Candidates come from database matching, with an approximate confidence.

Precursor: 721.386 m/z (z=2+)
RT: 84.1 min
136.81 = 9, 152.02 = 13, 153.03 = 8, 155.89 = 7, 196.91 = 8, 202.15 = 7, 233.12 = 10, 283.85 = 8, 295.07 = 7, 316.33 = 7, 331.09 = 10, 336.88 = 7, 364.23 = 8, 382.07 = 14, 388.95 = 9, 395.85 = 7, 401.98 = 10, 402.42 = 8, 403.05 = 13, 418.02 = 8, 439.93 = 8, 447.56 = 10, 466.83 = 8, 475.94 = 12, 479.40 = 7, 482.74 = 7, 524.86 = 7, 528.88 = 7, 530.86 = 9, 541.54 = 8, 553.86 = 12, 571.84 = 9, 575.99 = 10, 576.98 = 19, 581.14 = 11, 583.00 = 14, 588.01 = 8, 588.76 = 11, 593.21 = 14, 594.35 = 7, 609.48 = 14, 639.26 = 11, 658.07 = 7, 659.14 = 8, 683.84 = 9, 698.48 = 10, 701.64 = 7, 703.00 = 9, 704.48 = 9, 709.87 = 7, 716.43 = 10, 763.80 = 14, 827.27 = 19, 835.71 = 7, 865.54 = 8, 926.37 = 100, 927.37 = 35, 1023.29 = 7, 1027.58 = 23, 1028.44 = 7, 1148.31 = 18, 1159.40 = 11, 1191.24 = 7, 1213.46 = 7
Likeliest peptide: IDSVTPLGAADAGVR
Estimated confidence: 0.99
Other possibilities: nothing close
Source protein: Riboflavin synthase (ribC, Q0K7U5)
Residues: 12-26
Species: Cupriavidus necator
Fragment matches: 926.37 y10+, 927.37 y10+ M+1, 1027.58 y11+, 716.43 y8+, 331.09 y3+, 401.98 y4+, 659.14 y7+, 1028.44 y11+ M+1, 316.33 b3+, 1213.46 y13+

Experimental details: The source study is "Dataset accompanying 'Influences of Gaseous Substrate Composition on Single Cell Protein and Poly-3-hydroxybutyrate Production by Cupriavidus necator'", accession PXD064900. The sample comes from Cupriavidus necator H16. Conditions of this sample: strain: H16 (ATCC 17699); material: cell pellet; medium: defined minimal medium DSM 55 modified. Protein cleavage by trypsin. MS instrument: Orbitrap Fusion Lumos. Fragment tolerance: 0.5 m/z.